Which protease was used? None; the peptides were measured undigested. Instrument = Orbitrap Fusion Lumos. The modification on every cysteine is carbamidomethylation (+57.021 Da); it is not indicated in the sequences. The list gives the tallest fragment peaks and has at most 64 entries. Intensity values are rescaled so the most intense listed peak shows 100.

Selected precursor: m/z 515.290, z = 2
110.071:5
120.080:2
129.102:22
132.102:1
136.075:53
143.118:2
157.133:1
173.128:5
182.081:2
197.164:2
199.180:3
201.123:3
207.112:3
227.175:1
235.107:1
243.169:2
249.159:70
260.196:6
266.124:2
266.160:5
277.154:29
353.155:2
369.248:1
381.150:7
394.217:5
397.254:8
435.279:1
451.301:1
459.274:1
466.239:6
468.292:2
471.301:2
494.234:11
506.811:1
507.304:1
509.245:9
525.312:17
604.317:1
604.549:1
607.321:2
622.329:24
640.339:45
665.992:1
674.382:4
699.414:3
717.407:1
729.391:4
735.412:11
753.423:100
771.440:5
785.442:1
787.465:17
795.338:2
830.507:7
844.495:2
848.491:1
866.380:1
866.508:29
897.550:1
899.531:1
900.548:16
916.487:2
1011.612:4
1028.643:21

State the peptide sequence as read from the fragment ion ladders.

For the precursor at m/z 515.290 in charge state 2+, the neutral mass is 1028.565 Da.

The y ladder begins at 19.018 (water plus a proton) and is read from the C-terminus:
y1 132.102: +113.084 = L/I
y2 260.196: +128.094 = K
y3 397.254: +137.058 = H
y4 468.292: +71.038 = A
y5 525.312: +57.020 = G
y6 640.339: +115.027 = D
y7 753.423: +113.084 = L/I
y8 866.508: +113.085 = L/I
Whole peptide (MH+) minus the last y ion: 163.06 = Y

Calculated mass 1028.565 Da; matched peptide YLIDGAHKI. The ladders do not distinguish L from I.

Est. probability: 99%
Ions assigned: 132.10 is y1 | 260.20 is y2 | 397.25 is y3 | 468.29 is y4 | 525.31 is y5 | 640.34 is y6 | 753.42 is y7 | 866.51 is y8 | 277.15 is b2 | 243.17 is y2-NH3 | 622.33 is y6-H2O | 735.41 is y7-H2O | 848.49 is y8-H2O | 249.16 is a2 | 199.18 is internal-LI-CO | 227.18 is internal-LI | 266.12 is internal-GAH | 266.16 is internal-HK | 381.15 is internal-DGAH | 394.22 is internal-GAHK | 110.07 is immonium H | 136.08 is immonium Y